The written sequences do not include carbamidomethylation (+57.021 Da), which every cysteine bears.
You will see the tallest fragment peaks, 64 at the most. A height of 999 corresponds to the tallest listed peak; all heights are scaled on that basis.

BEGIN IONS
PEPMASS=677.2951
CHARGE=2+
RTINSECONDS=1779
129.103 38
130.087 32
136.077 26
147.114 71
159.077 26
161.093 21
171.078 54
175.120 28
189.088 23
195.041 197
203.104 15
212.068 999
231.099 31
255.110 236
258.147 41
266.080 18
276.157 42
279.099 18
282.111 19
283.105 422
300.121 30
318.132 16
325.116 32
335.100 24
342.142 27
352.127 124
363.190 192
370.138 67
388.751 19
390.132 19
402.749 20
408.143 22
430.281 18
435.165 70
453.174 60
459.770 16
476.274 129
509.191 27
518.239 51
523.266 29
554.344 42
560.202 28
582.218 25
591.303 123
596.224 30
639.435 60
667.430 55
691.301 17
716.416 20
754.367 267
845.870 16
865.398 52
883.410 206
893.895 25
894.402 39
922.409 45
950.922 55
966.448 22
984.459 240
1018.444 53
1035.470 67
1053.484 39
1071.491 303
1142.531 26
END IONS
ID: N[Ammonia-loss]NASTEYDLSEK [very low] / NN[Ammonia-loss]ASTEYDLSEK [very low]
Localization is not certain.
Precursor neutral mass: 1352.576 Da
What each peak is (best match): y1 +K at 147.114 | y2 +E at 276.157 | y3 +S at 363.190 | y4 +L at 476.274 | y5 +D at 591.303 | y6 +Y at 754.367 | y7 +E at 883.410 | y8 +T at 984.459 | y9 +S at 1071.491 | y10 +A at 1142.531 | b2 +N[Ammonia-loss]N at 212.068 | b3 +A at 283.105 | b4 +S at 370.138 | y1-18 at 129.103 | y1-17 at 130.087 | y2-18 at 258.147 | y7-18 at 865.398 | y8-18 at 966.448 | y9-18 at 1053.484 | b2-17 at 195.041 | b3-17 at 266.080 | b4-18 at 352.127 | b5-18 at 453.174 | b6-18 at 582.218 | a3 at 255.110 | a4 at 342.142 | int(AS) at 159.077 | int(ST-28) at 161.093 | int(ST-18) at 171.078 | int(ST) at 189.088 | int(TE-28) at 203.104 | int(TE) at 231.099 | int(YD) at 279.099 | int(STE-18) at 300.121 | int(STE) at 318.132 | int(EYD-18) at 390.132 | int(EYD) at 408.143 | int(TEYD) at 509.191 | imm. Y at 136.077

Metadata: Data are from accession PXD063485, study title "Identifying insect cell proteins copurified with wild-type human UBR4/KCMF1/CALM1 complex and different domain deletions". Source species: Trichoplusia ni. Recorded for this sample: strain: High Five cells; material: purified recombinant human UBR4/KCMF1/CALM1 complex with copurified insect proteins; extract: HisTrap affinity and size-exclusion purification. Proteolysis: trypsin. Acquisition details: instrument Orbitrap Exploris 480, fragmentation HCD.